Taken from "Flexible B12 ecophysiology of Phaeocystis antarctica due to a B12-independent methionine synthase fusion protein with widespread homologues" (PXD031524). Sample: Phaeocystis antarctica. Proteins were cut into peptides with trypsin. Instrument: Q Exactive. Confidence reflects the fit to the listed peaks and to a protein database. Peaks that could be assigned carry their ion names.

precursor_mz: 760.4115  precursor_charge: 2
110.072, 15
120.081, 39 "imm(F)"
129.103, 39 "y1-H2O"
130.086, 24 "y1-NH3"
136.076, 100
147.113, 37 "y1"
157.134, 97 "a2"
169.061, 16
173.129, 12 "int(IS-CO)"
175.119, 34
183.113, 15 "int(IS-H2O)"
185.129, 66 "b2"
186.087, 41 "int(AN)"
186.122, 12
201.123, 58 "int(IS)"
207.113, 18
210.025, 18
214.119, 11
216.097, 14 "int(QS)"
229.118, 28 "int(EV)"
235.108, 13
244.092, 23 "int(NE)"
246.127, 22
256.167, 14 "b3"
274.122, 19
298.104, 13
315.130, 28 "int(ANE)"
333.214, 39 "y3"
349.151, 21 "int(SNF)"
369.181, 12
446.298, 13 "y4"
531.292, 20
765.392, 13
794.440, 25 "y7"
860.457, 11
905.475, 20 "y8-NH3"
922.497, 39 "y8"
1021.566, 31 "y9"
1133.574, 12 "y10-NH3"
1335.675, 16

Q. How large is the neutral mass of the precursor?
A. 1518.808 Da, obtained as 2 × (m/z − 1.00728).

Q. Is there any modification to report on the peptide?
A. No modifications to list.

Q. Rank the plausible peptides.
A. AIANEVQSNFISVK
Assignment confidence: high, 99%
Could also be: none close

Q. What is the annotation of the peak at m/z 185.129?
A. You are looking at b2 at m/z 185.129, which corresponds to the first 2 residues (AI), charge 1+.

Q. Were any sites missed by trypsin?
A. None were missed.